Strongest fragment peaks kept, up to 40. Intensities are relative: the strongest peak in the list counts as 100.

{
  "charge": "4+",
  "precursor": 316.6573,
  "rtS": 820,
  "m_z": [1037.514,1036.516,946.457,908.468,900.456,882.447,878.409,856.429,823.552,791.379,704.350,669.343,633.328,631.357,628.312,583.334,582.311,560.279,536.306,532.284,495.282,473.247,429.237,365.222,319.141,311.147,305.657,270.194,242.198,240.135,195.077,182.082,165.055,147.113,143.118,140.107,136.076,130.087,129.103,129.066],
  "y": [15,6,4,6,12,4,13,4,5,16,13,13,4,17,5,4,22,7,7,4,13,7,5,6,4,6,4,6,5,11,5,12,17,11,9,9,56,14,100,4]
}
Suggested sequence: QEKSSGRTAHY - 0.99
Modified residues: none
Monoisotopic mass: 1262.6004 Da
Matched intensity: 26%
Cleavages seen: 5 of 10
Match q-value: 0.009
Organism: Homo sapiens
Neutral mass: 1262.600 Da
Order not fixed by the main ion series: Q1-K3, G6-A9
Peaks accounted for:
136.076 → immonium Y
182.082 → y1
319.141 → y2
473.247 → b9^2
704.350 → y6
791.379 → y7
856.429 → b8-18
878.409 → y8

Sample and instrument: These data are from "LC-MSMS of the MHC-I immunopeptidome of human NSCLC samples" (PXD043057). This sample is of Homo sapiens origin. Conditions of this sample: material: lung tumor tissue; clinical group: non-small cell lung carcinoma; extract: MHC class I immunoprecipitation (W6/32), eluted peptides. No protease digestion was performed before the peptides were measured. MS instrument: orbitrap.